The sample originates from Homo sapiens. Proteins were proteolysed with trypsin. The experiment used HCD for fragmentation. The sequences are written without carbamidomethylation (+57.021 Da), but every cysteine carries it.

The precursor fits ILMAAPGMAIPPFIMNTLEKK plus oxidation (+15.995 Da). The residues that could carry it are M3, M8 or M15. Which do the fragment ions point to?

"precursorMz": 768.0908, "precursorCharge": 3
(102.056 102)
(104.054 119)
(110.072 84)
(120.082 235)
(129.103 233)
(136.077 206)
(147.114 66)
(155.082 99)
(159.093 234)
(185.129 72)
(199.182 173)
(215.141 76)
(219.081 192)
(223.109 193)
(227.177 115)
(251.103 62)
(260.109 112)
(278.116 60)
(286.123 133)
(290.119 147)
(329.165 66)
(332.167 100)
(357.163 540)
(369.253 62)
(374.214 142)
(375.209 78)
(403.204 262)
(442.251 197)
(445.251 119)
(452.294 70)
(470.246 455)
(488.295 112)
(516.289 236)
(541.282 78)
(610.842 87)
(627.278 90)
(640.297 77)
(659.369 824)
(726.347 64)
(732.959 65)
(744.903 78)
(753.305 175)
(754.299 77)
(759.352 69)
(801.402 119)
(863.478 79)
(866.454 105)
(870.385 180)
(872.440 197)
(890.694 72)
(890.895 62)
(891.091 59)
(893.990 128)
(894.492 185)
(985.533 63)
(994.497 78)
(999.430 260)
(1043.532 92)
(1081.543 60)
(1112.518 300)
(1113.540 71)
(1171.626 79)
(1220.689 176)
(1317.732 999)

The residue carrying it is M3: ILM(ox)AAPGMAIPPFIMNTLEKK. A fit to b3 at 374.214, b5 at 516.289 and y16++ at 893.990 is obtained with M3 and not with M8. Judged by b5 at 516.289, y11++ at 659.369 and y11 at 1317.732, the fit is to M3 and not to M15.

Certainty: 0.99
What each peak is: y1 (147.114); y7 (863.478); y10 (1220.689); y10++ (610.842); y11 (1317.732); y11++ (659.369); y16++ (893.990); b2 (227.177); b3 (374.214); b4 (445.251); b5 (516.289); b8 (801.402); b9 (872.440); b10 (985.533); y1-H2O (129.103); a2 (199.182); a5 (488.295); internal-GMA (260.109); internal-PGM (286.123); internal-M(ox)AA (290.119); internal-LM(ox)A (332.167); internal-APGM (357.163); internal-LM(ox)AA (403.204); internal-PGMAI (470.246); immonium E (102.056); immonium M (104.054); immonium F (120.082); y16++ isotope (894.492)